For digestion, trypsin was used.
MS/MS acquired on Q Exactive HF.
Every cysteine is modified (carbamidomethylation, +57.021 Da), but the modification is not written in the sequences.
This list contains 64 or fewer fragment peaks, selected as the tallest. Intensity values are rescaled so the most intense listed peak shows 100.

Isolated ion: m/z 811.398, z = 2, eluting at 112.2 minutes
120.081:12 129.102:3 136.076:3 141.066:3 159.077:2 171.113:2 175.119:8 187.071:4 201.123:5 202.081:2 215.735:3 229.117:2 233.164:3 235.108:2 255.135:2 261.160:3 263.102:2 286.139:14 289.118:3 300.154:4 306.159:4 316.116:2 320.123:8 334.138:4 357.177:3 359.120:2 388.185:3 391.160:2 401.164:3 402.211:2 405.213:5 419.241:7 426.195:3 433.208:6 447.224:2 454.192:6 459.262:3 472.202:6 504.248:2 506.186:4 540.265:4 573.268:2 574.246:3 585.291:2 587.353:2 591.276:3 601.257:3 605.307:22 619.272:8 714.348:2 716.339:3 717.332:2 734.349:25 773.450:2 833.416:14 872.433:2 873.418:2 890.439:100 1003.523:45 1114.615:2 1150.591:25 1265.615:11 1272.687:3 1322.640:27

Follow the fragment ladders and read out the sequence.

The precursor ion (m/z 811.398, charge 2+) has a neutral mass of 1620.781 Da.

y-ion series, C-terminus onward, starting at 19.018 (water plus a proton):
y1 175.119: +156.101 = R
y2 306.159: +131.040 = M
y3 419.241: +113.082 = L/I
y? 605.307: +186.066 = a gap that may be W, or A + D, or E + G (this step gives no order)
y? 734.349: +129.042 = E
y? 833.416: +99.067 = V
y? 890.439: +57.023 = G
y? 1003.523: +113.084 = L/I
y? 1150.591: +147.068 = F
y? 1265.615: +115.024 = D
y? 1322.640: +57.025 = G
Interval from the last y ion to the full peptide (MH+): 299.15 = a gap that may be L/I + W (this step gives no order)

b fragments, read from the N-terminus, starting with one proton (1.007):
b? 187.071: +186.064 = a gap that may be W, or A + D, or E + G (this step gives no order)
b? 300.154: +113.083 = L/I
b? 357.177: +57.023 = G
b? 472.202: +115.025 = D
b? 619.272: +147.070 = F

Result: (186.064 Da)LGDFLGVE(186.066 Da)LMR, incomplete where a mass is shown. L = Leu or Ile.

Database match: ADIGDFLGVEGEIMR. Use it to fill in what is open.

186.064: AD, 186.064 by calculation
186.066: GE, 186.064 by calculation
The whole peptide comes to 1620.782 Da, against 1620.781 measured.

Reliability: very strong, 99%
Ions assigned: [(175.119, "y1"), (306.159, "y2"), (419.241, "y3"), (605.307, "y5"), (734.349, "y6"), (833.416, "y7"), (890.439, "y8"), (1003.523, "y9"), (1150.591, "y10"), (1265.615, "y11"), (1322.640, "y12"), (187.071, "b2"), (300.154, "b3"), (357.177, "b4"), (472.202, "b5"), (619.272, "b6"), (716.339, "y6-H2O"), (872.433, "y8-H2O"), (873.418, "y8-NH3"), (454.192, "b5-H2O"), (601.257, "b6-H2O"), (714.348, "b7-H2O"), (159.077, "a2"), (591.276, "a6"), (171.113, "internal-IG"), (201.123, "internal-DI-CO"), (229.117, "internal-DI"), (233.164, "internal-FL-CO"), (235.108, "internal-DF-CO"), (261.160, "internal-FL"), (263.102, "internal-DF"), (286.139, "internal-DIG"), (320.123, "internal-GDF"), (401.164, "internal-DIGD"), (433.208, "internal-IGDF"), (120.081, "Imm-F")]